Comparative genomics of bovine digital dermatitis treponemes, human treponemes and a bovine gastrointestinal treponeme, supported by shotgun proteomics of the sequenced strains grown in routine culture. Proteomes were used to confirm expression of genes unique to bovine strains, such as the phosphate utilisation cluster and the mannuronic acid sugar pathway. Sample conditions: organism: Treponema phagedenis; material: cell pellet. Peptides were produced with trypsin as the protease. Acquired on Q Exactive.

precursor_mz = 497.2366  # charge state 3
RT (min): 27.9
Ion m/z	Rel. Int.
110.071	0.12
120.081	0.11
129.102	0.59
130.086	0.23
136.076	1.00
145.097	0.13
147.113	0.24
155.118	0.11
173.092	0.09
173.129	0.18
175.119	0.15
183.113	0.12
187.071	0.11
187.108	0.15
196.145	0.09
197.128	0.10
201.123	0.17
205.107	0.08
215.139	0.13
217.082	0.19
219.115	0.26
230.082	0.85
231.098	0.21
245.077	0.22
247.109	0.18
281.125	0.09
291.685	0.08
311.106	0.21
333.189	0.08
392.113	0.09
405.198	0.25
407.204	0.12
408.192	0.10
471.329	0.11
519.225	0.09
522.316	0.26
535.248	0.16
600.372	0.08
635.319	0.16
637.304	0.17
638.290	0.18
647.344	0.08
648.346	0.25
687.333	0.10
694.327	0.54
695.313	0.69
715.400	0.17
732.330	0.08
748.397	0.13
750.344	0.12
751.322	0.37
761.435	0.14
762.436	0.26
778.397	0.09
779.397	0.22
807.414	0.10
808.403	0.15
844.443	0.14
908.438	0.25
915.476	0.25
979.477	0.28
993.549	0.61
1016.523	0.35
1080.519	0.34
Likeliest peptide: YM[+15.9949]VTAEDEM[+15.9949]LKK
Probability: 0.99
Other candidates: none in contention
Modified residues: oxidation on M2 and oxidation on M9
Monoisotopic mass: 1488.6840 Da
Mass error: +2.6 ppm
Cleavages seen: 6 of 11
Neutral mass: 1488.688 Da
Residues the ladder does not order: Y1-M2, D7-K11
What each peak is:
mz,ion
147.113,y1
779.397,y6
908.438,y7
979.477,y8
1080.519,y9
311.106,b2
129.102,y1-H2O
130.086,y1-NH3
471.329,y4-CH4SO
600.372,y5-CH4SO
647.344,y5-NH3
715.400,y6-CH4SO
844.443,y7-CH4SO
915.476,y8-CH4SO
1016.523,y9-CH4SO
247.109,b2-CH4SO
392.113,DEM[+15.9949] internal
136.076,imm. Y